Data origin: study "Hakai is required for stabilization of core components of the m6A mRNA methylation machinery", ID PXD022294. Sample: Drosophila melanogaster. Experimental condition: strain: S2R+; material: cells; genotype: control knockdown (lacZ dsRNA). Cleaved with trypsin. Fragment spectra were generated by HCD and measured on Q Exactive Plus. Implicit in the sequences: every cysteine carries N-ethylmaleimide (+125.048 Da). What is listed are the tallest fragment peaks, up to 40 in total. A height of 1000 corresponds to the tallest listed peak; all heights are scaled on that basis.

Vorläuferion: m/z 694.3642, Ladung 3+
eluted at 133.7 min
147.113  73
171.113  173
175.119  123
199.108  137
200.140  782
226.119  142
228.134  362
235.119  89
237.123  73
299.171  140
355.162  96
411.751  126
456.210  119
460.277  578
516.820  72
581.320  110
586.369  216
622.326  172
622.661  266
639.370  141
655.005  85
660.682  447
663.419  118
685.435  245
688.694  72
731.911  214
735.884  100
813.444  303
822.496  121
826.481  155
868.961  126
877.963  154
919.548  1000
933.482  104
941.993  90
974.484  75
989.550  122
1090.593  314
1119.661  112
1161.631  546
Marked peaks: [(175.119, "y1"), (586.369, "y5"), (685.435, "y6"), (822.496, "y7"), (411.751, "y7^2"), (919.548, "y8"), (460.277, "y8^2"), (516.820, "y9^2"), (1119.661, "y10"), (639.370, "y12^2"), (731.911, "y14^2"), (813.444, "y15^2"), (877.963, "y16^2"), (941.993, "y17^2"), (660.682, "y18^3"), (199.108, "b2"), (456.210, "b4"), (868.961, "y16-H2O^2"), (933.482, "y17-NH3^2"), (171.113, "a2"), (299.171, "a3"), (688.694, "precursor-NH3^3"), (200.140, "int VQ-CO"), (226.119, "int PQ"), (228.134, "int VQ"), (235.119, "int PH"), (355.162, "int PQE")]
Peptide candidates:
  TPQEYANSASLPHVQVALR | very strong, 99%
Modified residues: none; Formula: C91H145N27O29; Monoisotopic mass: 2080.0702 Da; Precursor mass error: +0.3 ppm; Cleavages seen: 13 of 18; Source protein: DNA polymerase alpha catalytic subunit (PolA1, P26019); Neutral mass: 2080.071 Da